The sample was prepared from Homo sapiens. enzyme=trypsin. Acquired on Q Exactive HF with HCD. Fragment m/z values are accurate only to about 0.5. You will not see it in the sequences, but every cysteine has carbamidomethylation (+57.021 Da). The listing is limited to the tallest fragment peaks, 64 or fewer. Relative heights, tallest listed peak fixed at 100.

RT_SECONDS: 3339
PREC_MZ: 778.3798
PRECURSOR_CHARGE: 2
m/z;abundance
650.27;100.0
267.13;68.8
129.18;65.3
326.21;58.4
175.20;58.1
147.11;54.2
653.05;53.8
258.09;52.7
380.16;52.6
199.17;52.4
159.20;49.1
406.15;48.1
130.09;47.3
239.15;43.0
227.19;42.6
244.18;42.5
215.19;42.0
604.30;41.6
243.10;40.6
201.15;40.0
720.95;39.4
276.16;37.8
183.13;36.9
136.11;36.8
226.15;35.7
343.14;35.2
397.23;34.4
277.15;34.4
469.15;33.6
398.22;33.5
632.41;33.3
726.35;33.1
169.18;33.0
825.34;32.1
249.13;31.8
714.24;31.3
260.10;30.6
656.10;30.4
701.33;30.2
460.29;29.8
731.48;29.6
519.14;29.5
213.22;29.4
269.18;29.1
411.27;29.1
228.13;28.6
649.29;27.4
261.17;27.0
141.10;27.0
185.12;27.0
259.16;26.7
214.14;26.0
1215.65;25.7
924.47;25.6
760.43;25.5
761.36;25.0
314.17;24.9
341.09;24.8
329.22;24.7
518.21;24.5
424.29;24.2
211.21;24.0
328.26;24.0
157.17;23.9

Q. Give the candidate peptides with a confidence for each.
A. HEMAWAVVNEIEK
How sure: 99%
Alternatives: none in contention

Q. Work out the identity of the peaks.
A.
| m/z | ion |
|---|---|
| 129.18 | y1-H2O |
| 147.11 | y1 |
| 159.20 | imm W |
| 239.15 | a2 |
| 249.13 | b2-H2O |
| 267.13 | b2 |
| 276.16 | y2 |
| 380.16 | b3-H2O |
| 469.15 | b4 |
| 518.21 | y4 |
| 632.41 | y5 |
| 726.35 | b6 |
| 731.48 | y6 |
| 825.34 | b7 |
| 924.47 | b8 |

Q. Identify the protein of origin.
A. Structural maintenance of chromosomes protein 6 (SMC6, Q96SB8), residues 276 to 288.

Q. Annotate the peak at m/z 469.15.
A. m/z 469.15 is labelled b4, which refers to the first 4 residues (HEMA), charge 1+.

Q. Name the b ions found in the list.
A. b2, b4, b6, b7 and b8.

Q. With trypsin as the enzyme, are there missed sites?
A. Count: 0.